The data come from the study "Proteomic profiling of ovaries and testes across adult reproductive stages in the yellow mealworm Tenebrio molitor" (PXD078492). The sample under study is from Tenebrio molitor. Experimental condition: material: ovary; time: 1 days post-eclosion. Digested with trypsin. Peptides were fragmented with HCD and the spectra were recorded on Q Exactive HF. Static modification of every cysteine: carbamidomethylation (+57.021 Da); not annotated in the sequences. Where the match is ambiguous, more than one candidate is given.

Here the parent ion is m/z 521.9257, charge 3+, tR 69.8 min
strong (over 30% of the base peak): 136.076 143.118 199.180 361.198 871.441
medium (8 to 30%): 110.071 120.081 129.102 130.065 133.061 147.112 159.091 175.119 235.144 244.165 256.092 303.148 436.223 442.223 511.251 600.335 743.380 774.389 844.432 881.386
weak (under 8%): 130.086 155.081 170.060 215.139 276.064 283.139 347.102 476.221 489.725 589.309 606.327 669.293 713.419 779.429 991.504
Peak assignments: 110.071 (H immonium) | 120.081 (F immonium) | 129.102 (y1-H2O) | 130.086 (y1-NH3) | 147.112 (y1) | 199.180 (a2) | 244.165 (y2) | 347.102 (internal DCA) | 589.309 (y5-NH3) | 606.327 (y5) | 669.293 (y11++) | 743.380 (y6) | 844.432 (y7) | 991.504 (y8)
Interpretation: IIDCAFTHTFNPK (confidence 99%)
Mass error: +0.1 ppm; Matched intensity: 27%; Bond coverage: 7 of 12; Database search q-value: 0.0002; Protein: Methionine aminopeptidase 2 (GEV33_007517, A0A8J6LCA8); Location: 243-255; Measured neutral mass: 1562.755 Da; Order taken from the database: D3-A5, T9-N11